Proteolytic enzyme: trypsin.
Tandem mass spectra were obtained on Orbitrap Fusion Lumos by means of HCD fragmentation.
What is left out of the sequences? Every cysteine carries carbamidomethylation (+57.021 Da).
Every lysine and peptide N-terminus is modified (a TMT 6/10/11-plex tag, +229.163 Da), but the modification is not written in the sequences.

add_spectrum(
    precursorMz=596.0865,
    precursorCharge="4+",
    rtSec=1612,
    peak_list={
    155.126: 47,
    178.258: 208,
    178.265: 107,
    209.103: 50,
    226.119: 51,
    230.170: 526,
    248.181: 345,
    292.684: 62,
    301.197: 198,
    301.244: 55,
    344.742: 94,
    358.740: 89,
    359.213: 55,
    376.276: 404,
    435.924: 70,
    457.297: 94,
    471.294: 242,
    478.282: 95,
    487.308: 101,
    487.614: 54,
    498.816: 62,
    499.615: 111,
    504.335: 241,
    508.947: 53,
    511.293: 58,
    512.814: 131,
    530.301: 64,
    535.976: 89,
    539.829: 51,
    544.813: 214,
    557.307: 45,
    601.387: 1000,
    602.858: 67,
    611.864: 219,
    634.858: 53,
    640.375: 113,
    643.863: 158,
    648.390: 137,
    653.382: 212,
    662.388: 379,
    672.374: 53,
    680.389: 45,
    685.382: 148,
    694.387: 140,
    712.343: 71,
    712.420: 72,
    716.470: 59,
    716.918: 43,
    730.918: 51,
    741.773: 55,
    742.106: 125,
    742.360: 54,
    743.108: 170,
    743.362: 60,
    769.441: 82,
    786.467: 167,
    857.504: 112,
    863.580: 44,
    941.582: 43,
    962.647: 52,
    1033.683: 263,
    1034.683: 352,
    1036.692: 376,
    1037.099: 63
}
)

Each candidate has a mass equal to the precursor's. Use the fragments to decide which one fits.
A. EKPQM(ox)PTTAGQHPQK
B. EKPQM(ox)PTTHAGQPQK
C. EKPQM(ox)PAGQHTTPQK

Pick B, EKPQM(ox)PTTHAGQPQK.

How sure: almost certain, 99%
Fragment annotation:
y3+: 601.387
intact tag: 230.170
y1+: 376.276
b4++: 471.294
y2+: 504.335
b5++: 544.813
y3++: 301.197
y5+: 786.467
b7++: 643.863
b8-H2O++: 685.382
b8++: 694.387
y6+: 857.504
y2-NH3+: 487.308
b2++: 358.740
y5-NH3+: 769.441
y4-NH3+: 712.420
y3-NH3++: 292.684
b2+: 716.470
b1+: 359.213
b9+++: 508.947
b7-H2O++: 634.858
internal-PQ: 226.119
internal-HA: 209.103
b4+: 941.582